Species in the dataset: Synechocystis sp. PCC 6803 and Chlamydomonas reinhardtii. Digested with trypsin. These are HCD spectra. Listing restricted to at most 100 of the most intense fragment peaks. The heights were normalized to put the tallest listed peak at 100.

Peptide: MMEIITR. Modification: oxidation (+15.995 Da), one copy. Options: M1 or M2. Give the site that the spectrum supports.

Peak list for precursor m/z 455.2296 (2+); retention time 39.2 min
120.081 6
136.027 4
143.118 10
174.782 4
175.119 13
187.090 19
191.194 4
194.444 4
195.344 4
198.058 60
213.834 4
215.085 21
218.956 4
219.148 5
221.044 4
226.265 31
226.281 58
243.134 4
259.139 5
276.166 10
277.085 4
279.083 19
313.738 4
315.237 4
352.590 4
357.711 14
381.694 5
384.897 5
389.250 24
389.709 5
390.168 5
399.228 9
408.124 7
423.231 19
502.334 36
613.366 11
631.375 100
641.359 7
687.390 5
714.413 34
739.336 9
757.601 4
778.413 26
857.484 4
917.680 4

The site that agrees with y6 2+ at 389.709 and y6 at 778.413 is M2 and not M1. So it is M2: MM[Oxidation]EIITR.

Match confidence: near certain
Ion assignments:
y5: 631.375
y4: 502.334
y6-CH4SO: 714.413
y6: 778.413
y3: 389.250
b2-CH4SO: 215.085
p-CH4SO 2+: 423.231
b2: 279.083
y6-CH4SO 2+: 357.711
y1: 175.119
y5-H2O: 613.366
y2: 276.166
b3: 408.124
y2-NH3: 259.139
internal M[Oxidation]EI: 390.168
y6 2+: 389.709